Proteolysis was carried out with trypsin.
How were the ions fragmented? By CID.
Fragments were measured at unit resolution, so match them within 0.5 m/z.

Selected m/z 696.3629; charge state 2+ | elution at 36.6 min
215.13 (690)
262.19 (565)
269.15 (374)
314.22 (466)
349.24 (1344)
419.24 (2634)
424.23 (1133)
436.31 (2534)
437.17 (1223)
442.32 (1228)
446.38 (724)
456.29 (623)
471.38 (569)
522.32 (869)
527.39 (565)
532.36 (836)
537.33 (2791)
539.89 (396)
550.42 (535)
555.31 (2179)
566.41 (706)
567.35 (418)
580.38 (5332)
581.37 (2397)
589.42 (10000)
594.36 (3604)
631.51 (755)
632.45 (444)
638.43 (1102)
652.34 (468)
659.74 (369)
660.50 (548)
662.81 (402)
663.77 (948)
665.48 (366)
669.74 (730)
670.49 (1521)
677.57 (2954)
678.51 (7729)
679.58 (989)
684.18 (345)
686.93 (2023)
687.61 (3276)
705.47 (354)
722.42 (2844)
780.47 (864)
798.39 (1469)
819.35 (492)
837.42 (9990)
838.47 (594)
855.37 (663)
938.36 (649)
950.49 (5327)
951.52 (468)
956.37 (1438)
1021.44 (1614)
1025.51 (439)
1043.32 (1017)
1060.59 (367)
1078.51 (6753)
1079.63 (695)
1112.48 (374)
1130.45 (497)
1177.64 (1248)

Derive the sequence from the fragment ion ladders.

A neutral mass of 1390.711 Da follows from the precursor at m/z 696.3629 with charge 2+.

The y series goes from the C-terminus, and its starting value is water plus a proton (19.018):
y2 262.19: +243.17 = tentatively D + K/Q, or E + N, or G + W, or R + S, order unknown
y3 349.24: +87.05 = S
y4 436.31: +87.07 = S
y5 537.33: +101.02 = T
y6 594.36: +57.03 = G
y7 722.42: +128.06 = K/Q
y8 837.42: +115.00 = D
y9 950.49: +113.07 = L/I
y10 1021.44: +70.95 = A
y11 1078.51: +57.07 = G
y12 1177.64: +99.13 = V
Interval from the last y ion to the full peptide (MH+): 214.08 = tentatively D + V, or L/I + T, order unknown

b-ion series, N-terminus onward, starting at 1.007 (a proton):
b2 215.13: +214.12 = tentatively D + V, or L/I + T, order unknown
b3 314.22: +99.09 = V
b 442.32: +128.10 = tentatively K/Q, or A + G, order unknown
b 555.31: +112.99 = L/I
b 670.49: +115.18 = D
b 798.39: +127.90 = K/Q
b 855.37: +56.98 = G

Result: [214.12 Da]VGALD(K/Q)GTSS[243.17 Da], incomplete where a mass is shown. Any L could be I.

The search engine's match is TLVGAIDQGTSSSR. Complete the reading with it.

TL accounts for the 214.12 gap (calc. 214.132).
SR accounts for the 243.17 gap (calc. 243.133).
Calculated mass 1390.705 Da; observed 1390.711 Da.

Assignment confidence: confident, 99%
Annotation: 215.13 b2+, 262.19 y2+, 314.22 b3+, 349.24 y3+, 419.24 y4-NH3+ or y8++, 424.23 b5-H2O+, 436.31 y4+, 442.32 b5+, 527.39 a6+, 537.33 y5+, 539.89 y11++, 555.31 b6+, 580.38 y12-H2O++, 589.42 y12++, 594.36 y6+, 652.34 b7-H2O+, 670.49 b7+, 687.61 precursor-H2O++, 705.47 y7-NH3+, 722.42 y7+, 780.47 b8-H2O+, 798.39 b8+, 819.35 y8-H2O+, 837.42 y8+, 855.37 b9+, 950.49 y9+, 951.52 y9+ 13C, 1021.44 y10+, 1025.51 b11-H2O+, 1060.59 y11-H2O+, 1078.51 y11+, 1079.63 y11+ 13C, 1177.64 y12+